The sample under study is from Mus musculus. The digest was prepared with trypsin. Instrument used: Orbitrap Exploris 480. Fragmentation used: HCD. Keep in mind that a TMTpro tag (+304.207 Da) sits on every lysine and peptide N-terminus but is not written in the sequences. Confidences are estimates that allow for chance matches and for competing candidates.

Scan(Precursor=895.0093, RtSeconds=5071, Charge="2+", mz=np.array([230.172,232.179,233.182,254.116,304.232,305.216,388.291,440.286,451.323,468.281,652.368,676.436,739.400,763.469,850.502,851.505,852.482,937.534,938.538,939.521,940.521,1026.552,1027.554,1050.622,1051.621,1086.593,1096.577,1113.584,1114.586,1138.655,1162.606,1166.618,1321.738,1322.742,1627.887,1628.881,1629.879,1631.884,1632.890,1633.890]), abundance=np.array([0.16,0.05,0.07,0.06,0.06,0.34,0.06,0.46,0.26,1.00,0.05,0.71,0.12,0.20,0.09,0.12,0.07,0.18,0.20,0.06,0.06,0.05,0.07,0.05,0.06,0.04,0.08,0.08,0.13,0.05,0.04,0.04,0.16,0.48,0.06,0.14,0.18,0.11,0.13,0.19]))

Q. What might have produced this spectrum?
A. {"YPSSISSSPQK": "99%"}

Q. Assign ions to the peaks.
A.
451.323 y1
676.436 y3
763.469 y4
850.502 y5
937.534 y6
1050.622 y7
1321.738 y10
468.281 b1
652.368 b3
739.400 b4
852.482 b5
939.521 b6
1026.552 b7
1113.584 b8
440.286 a1
305.216 whole tag
938.538 y6 13C
940.521 b6 13C
1051.621 y7 13C